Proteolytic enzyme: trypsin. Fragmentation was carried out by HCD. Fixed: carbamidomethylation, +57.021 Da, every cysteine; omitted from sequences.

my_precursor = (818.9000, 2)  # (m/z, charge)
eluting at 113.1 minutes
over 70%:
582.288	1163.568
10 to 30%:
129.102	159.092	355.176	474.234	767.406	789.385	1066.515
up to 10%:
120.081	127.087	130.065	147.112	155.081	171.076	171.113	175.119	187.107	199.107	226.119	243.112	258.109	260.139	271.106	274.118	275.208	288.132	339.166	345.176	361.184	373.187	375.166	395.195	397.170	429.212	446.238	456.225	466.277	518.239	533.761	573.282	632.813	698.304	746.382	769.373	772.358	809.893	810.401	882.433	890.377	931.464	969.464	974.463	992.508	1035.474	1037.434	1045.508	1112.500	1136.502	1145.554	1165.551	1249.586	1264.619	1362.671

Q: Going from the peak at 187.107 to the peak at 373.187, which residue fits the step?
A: Difference 186.080, in line with tryptophan (W) (residue mass 186.079).

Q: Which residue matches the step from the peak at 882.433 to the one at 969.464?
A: Taking the difference yields 87.031, in agreement with serine (S), residue mass 87.032.

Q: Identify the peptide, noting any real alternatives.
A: VSWTPPSDSVDRYK
Confidence in the match: 0.99

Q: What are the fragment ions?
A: [(147.11, "y1"), (466.28, "y3"), (767.41, "y6"), (882.43, "y7"), (969.46, "y8"), (1066.52, "y9"), (533.76, "y9^2+"), (1163.57, "y10"), (582.29, "y10^2+"), (1264.62, "y11"), (632.81, "y11^2+"), (769.37, "y13^2+"), (187.11, "b2"), (373.19, "b3"), (474.23, "b4"), (129.10, "y1-H2O"), (1145.55, "y10-H2O"), (573.28, "y10-H2O^2+"), (355.18, "b3-H2O"), (456.23, "b4-H2O"), (446.24, "a4"), (809.89, "precursor-H2O^2+"), (171.11, "int(TP-CO)"), (199.11, "int(TP)"), (260.14, "int(WT-CO)"), (274.12, "int(SW)"), (288.13, "int(WT)"), (375.17, "int(SWT)"), (397.17, "int(PPSD)"), (159.09, "imm. W"), (810.40, "precursor-H2O^2+ isotope")]

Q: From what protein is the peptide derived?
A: Collagen alpha-1(XII) chain (COL12A1, Q99715), residues 1403 to 1416.

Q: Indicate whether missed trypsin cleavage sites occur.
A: 1 in total, after R12.

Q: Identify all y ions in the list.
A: y1, y3, y6, y7, y8, y9, y10, y11 and y13.

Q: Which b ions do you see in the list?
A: b2, b3 and b4.